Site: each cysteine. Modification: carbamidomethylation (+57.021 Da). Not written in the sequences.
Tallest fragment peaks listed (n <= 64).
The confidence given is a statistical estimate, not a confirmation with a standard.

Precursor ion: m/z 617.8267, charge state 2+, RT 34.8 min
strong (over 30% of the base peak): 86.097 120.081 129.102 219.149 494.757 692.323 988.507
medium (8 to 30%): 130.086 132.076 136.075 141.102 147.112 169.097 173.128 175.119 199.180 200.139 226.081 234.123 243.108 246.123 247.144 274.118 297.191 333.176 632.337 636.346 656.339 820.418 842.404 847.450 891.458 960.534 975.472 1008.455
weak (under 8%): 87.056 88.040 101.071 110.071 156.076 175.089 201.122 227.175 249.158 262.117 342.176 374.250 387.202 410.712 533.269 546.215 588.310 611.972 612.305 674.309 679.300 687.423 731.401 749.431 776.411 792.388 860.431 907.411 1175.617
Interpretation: FVPAKPFDADK [99%]
Elemental formula: C59H87N13O16; Calculated mass: 1233.6394 Da; Error: -0.4 ppm; Intensity explained: 59%; Protein: Myofilin (100120906, A0A7M7H4W4); Observed mass: 1233.639 Da; Order not fixed by the main ion series: F1-V2, P6-D8, A9-D10
Peaks accounted for: 147.112: y1, 333.176: y3, 692.323: y6, 820.418: y7, 410.712: y7 2+, 891.458: y8, 988.507: y9, 494.757: y9 2+, 247.144: b2, 129.102: y1-H2O, 130.086: y1-NH3, 674.309: y6-H2O, 219.149: a2, 141.102: internal-PA-CO, 169.097: internal-PA, 200.139: internal-AK, 297.191: internal-PAK, 546.215: internal-PFDAD, 656.339: internal-PAKPFD, 88.040: immonium D, 120.081: immonium F
Probable second peptide in the scan: NQVAM[+15.9949]NPNNTIFDAKR, 3+, precursor 616.97. Ions: 175.119: y1, 243.108: b2, 342.176: b3, 374.250: y3, 636.346: y5, 749.431: y6, 1175.617: y10

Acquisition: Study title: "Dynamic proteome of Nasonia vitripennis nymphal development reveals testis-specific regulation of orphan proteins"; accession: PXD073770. Organism: Nasonia vitripennis. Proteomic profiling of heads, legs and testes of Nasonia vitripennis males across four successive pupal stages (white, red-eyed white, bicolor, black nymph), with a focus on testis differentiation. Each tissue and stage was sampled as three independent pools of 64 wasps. Proteolysis was carried out with trypsin. The peptides were measured on Q Exactive HF.